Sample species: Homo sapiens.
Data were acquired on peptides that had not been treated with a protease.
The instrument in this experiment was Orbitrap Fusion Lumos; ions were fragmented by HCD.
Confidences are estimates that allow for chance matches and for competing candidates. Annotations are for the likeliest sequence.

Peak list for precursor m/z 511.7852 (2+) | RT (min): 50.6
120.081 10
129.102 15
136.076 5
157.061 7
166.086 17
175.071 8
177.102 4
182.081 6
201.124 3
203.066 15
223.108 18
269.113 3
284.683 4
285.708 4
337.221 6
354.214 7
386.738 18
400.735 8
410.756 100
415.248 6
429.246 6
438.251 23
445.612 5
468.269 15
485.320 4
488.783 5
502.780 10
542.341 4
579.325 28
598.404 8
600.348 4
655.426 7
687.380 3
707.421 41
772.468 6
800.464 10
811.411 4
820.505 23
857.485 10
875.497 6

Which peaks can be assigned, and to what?
y1 +F 166.09, y2 +G 223.11, y5 +RSL 579.33, y6 +K 707.42, y6 2+ 354.21, y7 +L 820.51, y7 2+ 410.76, y8 2+ +D 468.27, b2 +SD 203.07, b5 +LKR 600.35, b6 +S 687.38, b7 +L 800.46, b7 2+ 400.74, b8 +G 857.49, b8 2+ 429.25, a2 175.07, a7 772.47, prec-H2O 2+ 502.78, int SL 201.12, int LKRS 485.32, imm(F) 120.08

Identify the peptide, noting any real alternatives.
SDLKRSLGF (99%)

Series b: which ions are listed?
b2, b5, b6, b7 and b8.

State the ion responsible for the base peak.
m/z 410.756 is y7 2+: the last 7 residues (LKRSLGF), charge 2+.